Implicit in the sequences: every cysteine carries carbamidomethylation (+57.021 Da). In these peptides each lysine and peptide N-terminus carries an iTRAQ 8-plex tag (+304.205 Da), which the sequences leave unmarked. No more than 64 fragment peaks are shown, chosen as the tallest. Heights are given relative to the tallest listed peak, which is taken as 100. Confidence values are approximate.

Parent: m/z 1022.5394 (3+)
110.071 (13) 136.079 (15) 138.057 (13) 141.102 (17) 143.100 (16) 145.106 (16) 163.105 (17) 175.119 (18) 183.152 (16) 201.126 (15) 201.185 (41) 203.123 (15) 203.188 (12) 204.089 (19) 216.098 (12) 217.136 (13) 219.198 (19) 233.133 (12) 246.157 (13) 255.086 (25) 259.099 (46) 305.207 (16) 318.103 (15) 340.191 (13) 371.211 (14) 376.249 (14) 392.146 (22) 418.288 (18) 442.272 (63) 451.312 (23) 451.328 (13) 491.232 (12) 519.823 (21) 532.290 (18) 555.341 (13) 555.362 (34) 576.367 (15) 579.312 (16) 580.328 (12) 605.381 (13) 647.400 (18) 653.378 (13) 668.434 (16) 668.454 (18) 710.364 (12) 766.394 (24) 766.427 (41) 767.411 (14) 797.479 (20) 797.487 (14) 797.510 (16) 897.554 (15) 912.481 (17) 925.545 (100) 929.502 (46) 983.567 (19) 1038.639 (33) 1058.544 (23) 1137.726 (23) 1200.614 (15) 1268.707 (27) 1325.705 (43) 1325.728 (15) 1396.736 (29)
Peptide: HLIEQLVSDDSQAGPLEYPFLYAR
Reliability: confident
Could also be: n/a
Mods: only the fixed ones | Explained intensity: 42% | Cleavages seen: 13 of 23 | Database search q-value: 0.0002 | Protein match: Importin N-terminal domain-containing protein (Ahy_A05g022162, A0A445CZU0) | Residues: 465-488 | Species: Arachis hypogaea
Peaks accounted for: 175.119 [y1], 246.157 [y2], 766.427 [y6], 929.502 [y7], 1058.544 [y8], 1325.705 [y11], 1396.736 [y12], 442.272 [b1], 555.362 [b2], 668.434 [b3], 797.479 [b4], 925.545 [b5], 1038.639 [b6], 519.823 [b6^2], 912.481 [y7-NH3], 897.554 [a5], 340.191 [internal PLE], 110.071 [imm. H], 136.079 [imm. Y]

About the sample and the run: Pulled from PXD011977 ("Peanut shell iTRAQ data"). Species sampled: Arachis hypogaea. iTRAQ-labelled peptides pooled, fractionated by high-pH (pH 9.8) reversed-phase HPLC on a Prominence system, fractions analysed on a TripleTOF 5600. Sample conditions: run type: fraction series; material: shell; extract: high-pH reversed-phase peptide fraction; itraq channels: mixed treatment conditions. Digestion of the proteins employed trypsin. MS used: TripleTOF 5600.